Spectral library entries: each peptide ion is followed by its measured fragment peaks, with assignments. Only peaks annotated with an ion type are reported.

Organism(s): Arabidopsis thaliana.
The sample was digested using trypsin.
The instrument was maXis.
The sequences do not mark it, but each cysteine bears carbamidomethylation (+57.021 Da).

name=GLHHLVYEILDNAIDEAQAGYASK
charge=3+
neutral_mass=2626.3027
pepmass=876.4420
mz	INTENSITY (%)	Annotation
305.183	20.85	y3
468.244	12.72	y4
475.246	15.77	b8^2
525.261	14.90	y5
531.790	20.43	b9^2
588.334	14.40	b10^2
596.303	59.18	y6
693.856	12.70	b12-18^2
702.864	21.59	b12^2
724.365	31.79	y7
738.385	84.23	b13^2
794.931	11.72	b14^2
795.400	38.96	y8
852.453	14.61	b15^2
924.452	25.83	y9
949.485	28.15	b8
1021.447	16.14	y10-18
1039.473	100.00	y10
1062.573	24.62	b9
1080.539	11.52	b20^2
1152.555	32.84	y11
1223.584	12.22	y12
1452.663	11.95	y14
Assignment confidence: 99%